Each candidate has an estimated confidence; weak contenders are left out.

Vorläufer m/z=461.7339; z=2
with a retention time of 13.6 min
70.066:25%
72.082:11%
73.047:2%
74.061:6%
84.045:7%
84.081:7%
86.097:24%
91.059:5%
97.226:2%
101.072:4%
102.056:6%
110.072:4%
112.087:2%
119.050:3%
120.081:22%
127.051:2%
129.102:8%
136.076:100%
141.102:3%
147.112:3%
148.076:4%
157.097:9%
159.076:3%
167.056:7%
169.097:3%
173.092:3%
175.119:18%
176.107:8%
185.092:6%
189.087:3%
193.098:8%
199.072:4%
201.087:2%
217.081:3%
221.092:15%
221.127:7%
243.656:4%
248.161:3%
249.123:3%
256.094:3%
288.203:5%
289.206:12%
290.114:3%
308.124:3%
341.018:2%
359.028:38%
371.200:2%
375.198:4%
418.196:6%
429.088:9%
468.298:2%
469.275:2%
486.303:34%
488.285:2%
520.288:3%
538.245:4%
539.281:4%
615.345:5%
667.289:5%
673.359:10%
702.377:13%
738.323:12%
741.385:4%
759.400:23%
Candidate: YGSEPTLR
Assignment confidence: very high
Alternative assignments: n/a
Mods: none
Error: -2.5 ppm
Matched intensity: 56%
Cleavages seen: 6 of 7
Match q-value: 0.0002
Protein: Membrane protein (MXAN_4075, Q1D520)
Protein positions: 501-508
Taxon: Myxococcus xanthus
Peaks accounted for: 175.12 y(1) | 288.20 y(2) | 486.30 y(4) | 243.66 y(4)++ | 615.35 y(5) | 702.38 y(6) | 759.40 y(7) | 221.09 b(2) | 308.12 b(3) | 468.30 y(4)-H2O | 469.28 y(4)-NH3 | 741.39 y(7)-H2O | 371.20 y(7)-H2O++ | 290.11 b(3)-H2O | 193.10 a(2) | 189.09 internal-SE-CO | 199.07 internal-SE-H2O | 217.08 internal-SE | 70.07 imm P | 74.06 imm T | 84.05 imm E-H2O | 86.10 imm L/I | 102.06 imm E | 112.09 imm R-NH3 | 136.08 imm Y

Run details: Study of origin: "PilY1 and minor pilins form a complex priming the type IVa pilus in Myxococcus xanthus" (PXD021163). The biological material was derived from Myxococcus xanthus DK 1622. Sample conditions: strain: DK1622 derivative. Enzyme: trypsin. The mass spectrometer was Q Exactive.